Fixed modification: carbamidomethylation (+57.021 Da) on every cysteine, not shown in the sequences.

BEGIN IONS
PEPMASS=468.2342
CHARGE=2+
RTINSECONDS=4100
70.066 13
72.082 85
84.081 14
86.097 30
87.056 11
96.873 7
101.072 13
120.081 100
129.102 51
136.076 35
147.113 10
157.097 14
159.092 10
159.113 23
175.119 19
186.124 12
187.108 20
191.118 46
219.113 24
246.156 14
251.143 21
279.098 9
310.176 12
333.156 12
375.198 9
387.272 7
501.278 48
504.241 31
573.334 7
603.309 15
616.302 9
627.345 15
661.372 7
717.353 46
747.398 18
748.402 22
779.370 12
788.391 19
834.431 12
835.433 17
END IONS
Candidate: FANVEEAR
Reliability: 99%
PTMs: none
Formula: C40H62N12O14
Monoisotopic mass: 934.4508 Da
Neutral mass: 934.454 Da
Residues whose order the peaks leave open: none
Annotation: immonium F 120.081, immonium V 72.082, y6 717.353, a2 191.118, y4 504.241, b2 219.113, y1 175.119, y7 788.391, y5 603.309, y2 246.156, b3 333.156, immonium N 87.056, y3 375.198
Likely also present: VSSSADVLR, charge 2, m/z 467.25; its peaks: b2 187.108, y3 387.272, y5 573.334, y7 747.398, y8 834.431

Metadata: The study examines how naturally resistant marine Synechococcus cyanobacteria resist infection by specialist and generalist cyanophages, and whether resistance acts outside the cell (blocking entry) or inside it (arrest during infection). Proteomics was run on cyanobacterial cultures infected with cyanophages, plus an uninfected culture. The sample: organism: Synechococcus; treatment: cyanophage infection. Cleavage enzyme: trypsin. The peptide ions were fragmented by HCD; the mass spectrometer was Q Exactive.